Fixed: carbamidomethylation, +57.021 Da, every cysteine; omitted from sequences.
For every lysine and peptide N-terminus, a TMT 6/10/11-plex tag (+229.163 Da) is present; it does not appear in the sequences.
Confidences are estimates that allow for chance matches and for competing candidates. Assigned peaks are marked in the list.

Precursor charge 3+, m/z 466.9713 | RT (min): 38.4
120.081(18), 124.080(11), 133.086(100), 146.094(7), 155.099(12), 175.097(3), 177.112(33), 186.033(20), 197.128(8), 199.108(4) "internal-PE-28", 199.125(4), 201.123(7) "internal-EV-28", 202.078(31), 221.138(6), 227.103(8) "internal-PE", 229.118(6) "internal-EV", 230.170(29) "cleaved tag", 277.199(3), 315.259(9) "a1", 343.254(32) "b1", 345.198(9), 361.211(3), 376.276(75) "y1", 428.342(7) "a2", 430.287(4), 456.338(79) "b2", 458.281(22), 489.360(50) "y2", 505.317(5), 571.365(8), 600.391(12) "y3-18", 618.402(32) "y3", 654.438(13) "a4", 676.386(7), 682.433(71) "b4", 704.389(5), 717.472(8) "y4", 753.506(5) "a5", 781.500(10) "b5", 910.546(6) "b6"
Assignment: LIPEVELK
ID confidence: confident
Mods: only the fixed ones; Chemical formula: C60[13C]8H117N11[15N]2O17; Mass error: +1.5 ppm; Explained intensity: 59%; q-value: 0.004; Source protein: Uncharacterized protein (EU348_10980, A0A411DMV0); Location: 340-347; Stretches of unproven order: P3-E4

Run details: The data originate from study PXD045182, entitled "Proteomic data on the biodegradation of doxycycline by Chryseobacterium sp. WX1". The sample originates from Chryseobacterium sp. P567. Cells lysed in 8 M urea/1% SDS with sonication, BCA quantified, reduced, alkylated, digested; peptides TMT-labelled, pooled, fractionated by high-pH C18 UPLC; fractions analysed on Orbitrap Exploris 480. Sample details: strain: WX1; material: cells; time: 24 h; medium: doxycycline degradation medium. Peptides were produced with trypsin as the protease. Fragment spectra were generated by HCD and measured on Orbitrap Exploris 480.